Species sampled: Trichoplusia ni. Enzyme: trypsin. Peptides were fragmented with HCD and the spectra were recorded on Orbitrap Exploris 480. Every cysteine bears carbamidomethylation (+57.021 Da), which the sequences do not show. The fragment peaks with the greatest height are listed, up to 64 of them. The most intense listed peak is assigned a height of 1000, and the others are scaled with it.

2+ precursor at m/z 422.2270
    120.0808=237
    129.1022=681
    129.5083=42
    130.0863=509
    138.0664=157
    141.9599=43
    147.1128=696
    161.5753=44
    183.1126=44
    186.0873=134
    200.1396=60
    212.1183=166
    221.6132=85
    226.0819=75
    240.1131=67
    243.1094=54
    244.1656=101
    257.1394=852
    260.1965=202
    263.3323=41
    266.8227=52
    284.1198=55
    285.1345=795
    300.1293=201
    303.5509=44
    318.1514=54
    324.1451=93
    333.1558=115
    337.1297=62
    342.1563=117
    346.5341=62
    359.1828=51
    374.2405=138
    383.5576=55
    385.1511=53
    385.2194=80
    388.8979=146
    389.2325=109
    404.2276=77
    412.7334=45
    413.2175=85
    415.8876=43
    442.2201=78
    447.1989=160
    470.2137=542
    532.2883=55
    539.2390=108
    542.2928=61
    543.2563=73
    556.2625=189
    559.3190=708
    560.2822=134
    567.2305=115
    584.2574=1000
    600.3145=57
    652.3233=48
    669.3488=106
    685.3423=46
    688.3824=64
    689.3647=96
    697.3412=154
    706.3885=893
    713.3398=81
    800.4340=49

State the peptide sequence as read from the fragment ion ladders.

The 2+ precursor ion, m/z 422.2270, has neutral mass 842.439 Da.

y-ion series, C-terminus onward, starting at 19.018 (water plus a proton):
y1 147.1128: +128.0950 = K
y2 260.1965: +113.0837 = L/I
y3 374.2405: +114.0440 = N
y5 559.3190: +185.0785 = a gap consistent with A + N, or G + Q
y6 706.3885: +147.0695 = F
MH+ - last y ion: 137.06 = H

b ions in order from the N-terminus, measured from a proton (1.007):
b2 285.1345: +284.1272 = a gap consistent with F + H
b3 342.1563: +57.0218 = G
b4 470.2137: +128.0574 = Q
b5 584.2574: +114.0437 = N
b6 697.3412: +113.0838 = L/I
Remainder from the last b ion to MH+ minus water: 128.09 = K

The peptide matched here is HFGQNLK; its mass is calculated as 842.440 Da. The mass differences alone cannot distinguish L from I.

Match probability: 99%
What each peak is:
immonium F	120.0808
y1-H2O	129.1022
y1-NH3	130.0863
y1	147.1128
int GQ	186.0873
int QN	243.1094
a2	257.1394
y2	260.1965
b5-NH3 2+	284.1198
b2	285.1345
int GQN	300.1293
b3-H2O	324.1451
int FGQ	333.1558
b3	342.1563
y3	374.2405
p-H2O 2+	413.2175
a4	442.2201
int FGQN	447.1989
b4	470.2137
y5-NH3	542.2928
a5	556.2625
y5	559.3190
b5-NH3	567.2305
b5	584.2574
a6	669.3488
y6-NH3	689.3647
b6	697.3412
y6	706.3885